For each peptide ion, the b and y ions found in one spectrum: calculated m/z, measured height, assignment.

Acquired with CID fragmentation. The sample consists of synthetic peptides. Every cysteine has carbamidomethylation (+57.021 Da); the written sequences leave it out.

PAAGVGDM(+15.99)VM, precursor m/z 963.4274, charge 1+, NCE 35
814.376;100.0 "b9" / 568.211;80.0 "y5" / 795.338;40.0 "y8" / 724.300;31.0 "y7" /
396.162;25.0 "y3" / 715.308;25.0 "b8" / 667.279;11.0 "y6" / 453.246;10.0 "b6" /
511.189;10.0 "y4" / 297.156;4.0 "b4" / 866.375;4.0 "y9"

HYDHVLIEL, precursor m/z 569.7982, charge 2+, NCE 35
504.251;100.0 "b8++" / 878.452;34.0 "b7" / 439.730;27.0 "b7++" / 383.188;24.0 "b6++" /
765.368;24.0 "b6" / 652.284;11.0 "b5" / 326.646;8.0 "b5++" / 553.215;8.0 "b4" /
374.229;7.0 "y3" / 261.145;5.0 "y2" / 487.313;4.0 "y4" / 1007.495;3.0 "b8" /
301.130;2.0 "b2" / 416.156;2.0 "b3" / 838.467;1.0 "y7" / 1001.530;1.0 "y8"

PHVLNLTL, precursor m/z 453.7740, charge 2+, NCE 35
388.227;100.0 "b7++" / 775.446;67.0 "b7" / 674.398;52.0 "b6" / 233.150;36.0 "y2" /
561.314;20.0 "b5" / 447.271;14.0 "b4" / 346.234;13.0 "y3" / 132.102;8.0 "y1" /
337.703;8.0 "b6++" / 235.119;7.0 "b2" / 573.361;6.0 "y5" / 334.187;5.0 "b3" /
460.277;2.0 "y4" / 672.429;1.0 "y6"

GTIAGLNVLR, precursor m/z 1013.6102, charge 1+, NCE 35
726.414;100.0 "b8" / 742.457;81.6 "y7" / 855.541;79.6 "y8" / 671.420;69.4 "y6" /
387.271;36.7 "y3" / 501.314;34.7 "y4" / 839.499;34.7 "b9" / 614.398;26.5 "y5" /
513.303;24.5 "b6" / 627.346;22.4 "b7" / 956.589;14.3 "y9" / 288.203;8.2 "y2" /
400.219;8.2 "b5" / 343.198;6.1 "b4"

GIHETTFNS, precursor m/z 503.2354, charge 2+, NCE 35
450.714;100.0 "b8++" / 786.378;41.4 "b7" / 437.214;22.9 "b4" / 220.093;20.0 "y2" /
639.310;12.9 "b6" / 900.421;10.0 "b8" / 367.161;5.7 "y3" / 468.209;5.7 "y4" /
538.262;5.7 "b5" / 393.693;4.3 "b7++" / 308.172;2.9 "b3" / 569.257;1.4 "y5" /
698.299;1.4 "y6"

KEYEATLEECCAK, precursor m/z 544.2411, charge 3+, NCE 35
796.296;100.0 "y6" / 667.254;94.0 "y5" / 742.805;88.0 "b12++" / 482.735;66.0 "b8++" /
722.336;66.0 "b6" / 455.194;45.0 "y7++" / 835.420;43.0 "b7" / 398.652;42.0 "y6++" /
621.288;25.0 "b5" / 538.211;21.0 "y4" / 627.271;19.0 "b10++" / 418.213;18.0 "b7++" /
334.131;15.0 "y5++" / 361.671;15.0 "b6++" / 378.181;15.0 "y3" / 505.718;15.0 "y8++" /
707.287;14.0 "b11++" / 964.462;13.0 "b8" / 909.380;10.0 "y7" / 687.289;8.0 "y11++" /
550.251;7.0 "b4" / 751.811;7.0 "y12++" / 218.150;6.0 "y2" / 421.208;6.0 "b3" /
258.145;4.0 "b2" / 269.609;4.0 "y4++" / 605.758;3.0 "y10++" / 311.148;2.0 "b5++" /
189.594;1.0 "y3++" / 275.629;1.0 "b4++" / 1093.505;1.0 "b9"

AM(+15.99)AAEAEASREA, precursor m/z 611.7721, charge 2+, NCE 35
567.248;100.0 "b11++" / 1004.464;25.0 "y10" / 733.348;19.0 "y7" / 462.231;15.0 "y4" /
533.268;13.0 "y5" / 576.253;12.0 "y11++" / 933.427;12.0 "y9" / 490.197;11.0 "b5" /
862.390;10.0 "y8" / 561.234;9.0 "b6" / 662.310;9.0 "y6" / 502.736;8.0 "y10++" /
375.199;6.0 "y3" / 690.276;6.0 "b7" / 761.313;6.0 "b8" / 219.098;5.0 "y2" /
290.117;5.0 "b3" / 361.154;5.0 "b4" / 848.345;5.0 "b9" / 467.217;4.0 "y9++"

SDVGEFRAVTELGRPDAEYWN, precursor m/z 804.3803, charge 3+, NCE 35
1140.040;100.0 "b20++" / 1047.000;62.1 "b19++" / 965.469;56.3 "b18++" / 759.389;28.7 "b14++" /
900.947;10.3 "b17++" / 894.363;9.2 "y7" / 319.140;4.6 "y2" / 482.203;4.6 "y3" /
652.828;4.6 "b12++" / 865.429;4.6 "b16++" / 302.135;3.4 "b3" / 1107.485;3.4 "y9" /
611.246;2.3 "y4" / 1055.503;2.3 "y18++" / 681.338;1.1 "b13++" / 725.833;1.1 "y12++" /
1050.464;1.1 "y8"

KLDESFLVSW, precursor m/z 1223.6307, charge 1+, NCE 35
932.509;100.0 "b8" / 1019.541;39.0 "b9" / 833.440;24.0 "b7" / 720.356;9.0 "b6" /
573.288;3.0 "b5" / 357.213;1.0 "b3" / 486.256;1.0 "b4" / 867.425;1.0 "y7"

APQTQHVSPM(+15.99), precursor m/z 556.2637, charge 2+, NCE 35
849.421;100.0 "b8" / 263.106;90.0 "y2" / 762.389;35.0 "b7" / 350.138;31.0 "y3" /
520.745;29.0 "y9++" / 473.741;11.0 "b9++" / 815.372;11.0 "y7" / 586.265;10.0 "y5" /
663.321;9.0 "b6" / 472.219;7.0 "y8++" / 526.262;7.0 "b5" / 166.053;5.0 "y1" /
943.430;5.0 "y8" / 714.324;3.0 "y6" / 332.164;2.0 "b6++" / 398.203;2.0 "b4" /
449.206;2.0 "y4" / 946.474;1.0 "b9"

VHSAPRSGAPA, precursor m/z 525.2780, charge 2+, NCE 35
813.421;100.0 "y9" / 237.135;40.5 "b2" / 475.744;22.8 "y10++" / 655.352;17.7 "y7" /
726.389;13.9 "y8" / 863.448;12.7 "b9" / 492.257;8.9 "b5" / 324.167;7.6 "b3" /
187.108;5.1 "y2" / 432.228;5.1 "b9++" / 480.754;5.1 "b10++" / 395.204;2.5 "b4"

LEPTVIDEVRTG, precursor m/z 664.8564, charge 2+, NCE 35
543.793;100.0 "y10++" / 789.410;12.0 "y7" / 1086.579;12.0 "y10" / 576.817;5.0 "b10++" /
676.326;5.0 "y6" / 540.303;4.0 "b5" / 561.299;4.0 "y5" / 243.134;3.0 "b2" /
333.188;3.0 "y3" / 432.257;2.0 "y4" / 627.340;2.0 "b11++" / 653.387;2.0 "b6" /
888.479;2.0 "y8" / 996.525;2.0 "b9" / 1152.626;1.0 "b10"